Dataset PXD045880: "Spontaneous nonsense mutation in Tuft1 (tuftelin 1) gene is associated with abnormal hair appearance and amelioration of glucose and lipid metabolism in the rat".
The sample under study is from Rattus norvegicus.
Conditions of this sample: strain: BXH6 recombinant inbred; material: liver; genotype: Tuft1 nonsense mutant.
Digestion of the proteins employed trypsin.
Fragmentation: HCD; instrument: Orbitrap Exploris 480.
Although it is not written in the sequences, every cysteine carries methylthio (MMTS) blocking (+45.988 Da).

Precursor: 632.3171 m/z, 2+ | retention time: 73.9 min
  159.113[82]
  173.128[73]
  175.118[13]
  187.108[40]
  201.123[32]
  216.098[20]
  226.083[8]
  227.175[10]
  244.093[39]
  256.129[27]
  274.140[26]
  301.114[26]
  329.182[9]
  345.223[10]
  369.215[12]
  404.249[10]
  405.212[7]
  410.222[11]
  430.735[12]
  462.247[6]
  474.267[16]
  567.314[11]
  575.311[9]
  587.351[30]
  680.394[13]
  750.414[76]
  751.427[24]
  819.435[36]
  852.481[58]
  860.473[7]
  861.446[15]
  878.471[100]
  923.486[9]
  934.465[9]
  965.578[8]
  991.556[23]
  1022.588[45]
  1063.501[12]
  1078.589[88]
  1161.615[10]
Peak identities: y4 (405.21) | y6 +GI (575.31) | y8 +PF (819.44) | y8^2 (410.22) | y9 +D (934.47) | y10 +E (1063.50) | b2 +SL (201.12) | y2-NH3 (187.11) | y3-NH3 (274.14) | a2 (173.13)
Plausible peptides:
- SLEDPFGINSGK (strong, 90%)
Chemical formula: C55H86N14O20
Explained intensity: 24%
Cleavages seen: 5 of 11
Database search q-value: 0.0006
Protein match: Integrin alpha-1 (Itga1, P18614)
Species: Rattus norvegicus
Measured neutral mass: 1262.620 Da
Looks chimeric with: SVSIQYLEAVR (2+, m/z 632.85): y1 (175.12) | y3 (345.22) | y4 (474.27) | y5 (587.35) | y6 (750.41) | y7 (878.47) | y8 (991.56) | y9 (1078.59)